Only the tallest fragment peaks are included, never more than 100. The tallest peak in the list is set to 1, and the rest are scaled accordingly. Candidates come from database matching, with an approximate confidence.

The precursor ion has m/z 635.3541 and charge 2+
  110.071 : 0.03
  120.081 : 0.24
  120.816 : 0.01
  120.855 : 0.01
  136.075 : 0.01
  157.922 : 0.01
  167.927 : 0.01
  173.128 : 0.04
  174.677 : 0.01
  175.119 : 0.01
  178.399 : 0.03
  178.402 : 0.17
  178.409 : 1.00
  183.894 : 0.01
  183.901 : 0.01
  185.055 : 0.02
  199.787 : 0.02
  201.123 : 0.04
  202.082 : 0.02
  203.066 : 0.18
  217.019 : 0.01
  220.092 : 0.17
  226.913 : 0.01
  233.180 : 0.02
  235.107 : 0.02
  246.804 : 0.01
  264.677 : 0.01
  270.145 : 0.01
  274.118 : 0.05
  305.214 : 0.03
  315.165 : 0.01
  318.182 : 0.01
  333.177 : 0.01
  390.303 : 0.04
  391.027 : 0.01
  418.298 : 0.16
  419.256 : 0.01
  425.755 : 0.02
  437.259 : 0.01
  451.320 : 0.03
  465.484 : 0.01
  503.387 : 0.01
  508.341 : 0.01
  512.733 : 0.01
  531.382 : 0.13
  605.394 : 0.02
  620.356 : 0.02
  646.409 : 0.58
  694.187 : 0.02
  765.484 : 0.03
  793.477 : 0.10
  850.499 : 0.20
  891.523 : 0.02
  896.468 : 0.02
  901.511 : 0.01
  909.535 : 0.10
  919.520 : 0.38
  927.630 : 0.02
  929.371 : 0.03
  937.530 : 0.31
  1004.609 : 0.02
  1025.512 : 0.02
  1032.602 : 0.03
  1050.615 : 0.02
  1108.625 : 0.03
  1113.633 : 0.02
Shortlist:
1. [+304.2071]-LLDFGSLSN	confident
PTMs: a TMTpro tag on the N-terminus | Elemental formula: C51[13C]7H93N11[15N]2O18 | Calculated mass: 1268.6937 Da | Precursor mass error: -0.0 ppm | Matched intensity: 60% | Protein: Small ribosomal subunit protein eS17 (RPS17, P08708) | Organism: Homo sapiens | Measured neutral mass: 1268.694 Da
Labelled peaks:
ion	m/z
y2+ +SN	220.092
y3+ +L	333.177
b1+ +[+304.2071]-L	418.298
b2+ +L	531.382
b3+ +D	646.409
b4+ +F	793.477
b5+ +G	850.499
b6+ +S	937.530
b7+ +L	1050.615
y2-H2O+	202.082
y2-NH3+	203.066
y3-H2O+	315.165
b6-H2O+	919.520
b7-H2O+	1032.602
a1+	390.303
a2+	503.387
a4+	765.484
a6+	909.535
int(SL-CO)	173.128
int(SL)	201.123
immonium F	120.081
whole tag	305.214

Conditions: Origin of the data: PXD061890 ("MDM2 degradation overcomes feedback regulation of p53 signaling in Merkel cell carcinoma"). The sample material stems from Homo sapiens. Enzymatic digestion was performed using trypsin. Setup: Orbitrap Fusion Lumos, HCD.